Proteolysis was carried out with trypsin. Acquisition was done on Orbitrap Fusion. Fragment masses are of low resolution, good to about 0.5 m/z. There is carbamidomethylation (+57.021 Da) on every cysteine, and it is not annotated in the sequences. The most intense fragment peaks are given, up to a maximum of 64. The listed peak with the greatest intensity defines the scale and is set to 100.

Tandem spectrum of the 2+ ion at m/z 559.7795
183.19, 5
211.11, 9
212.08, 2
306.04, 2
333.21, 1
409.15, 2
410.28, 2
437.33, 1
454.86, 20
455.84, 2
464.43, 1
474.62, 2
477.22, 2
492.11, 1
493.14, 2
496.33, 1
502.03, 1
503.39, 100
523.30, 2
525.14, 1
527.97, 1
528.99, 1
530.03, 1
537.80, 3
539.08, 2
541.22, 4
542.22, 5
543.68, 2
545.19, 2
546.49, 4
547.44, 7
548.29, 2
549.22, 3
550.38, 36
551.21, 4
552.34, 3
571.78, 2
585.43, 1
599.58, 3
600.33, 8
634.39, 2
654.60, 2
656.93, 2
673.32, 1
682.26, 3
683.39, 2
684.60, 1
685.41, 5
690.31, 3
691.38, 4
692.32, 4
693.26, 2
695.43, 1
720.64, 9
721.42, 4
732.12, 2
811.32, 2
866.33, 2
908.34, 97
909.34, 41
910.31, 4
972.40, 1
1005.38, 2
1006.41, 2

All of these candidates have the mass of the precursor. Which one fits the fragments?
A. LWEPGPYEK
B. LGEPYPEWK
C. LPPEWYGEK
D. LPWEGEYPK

Candidate C. Matching b and y ions: 5 for A, 7 for B, 11 for C and 6 for D.

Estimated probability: 99%
Interpreted peaks:
* 183.19 = a2+
* 211.11 = b2+
* 409.15 = a4+
* 454.86 = y7++
* 503.39 = y8++
* 550.38 = precursor-H2O++
* 682.26 = y5+
* 908.34 = y7+
* 909.34 = y7+ M+1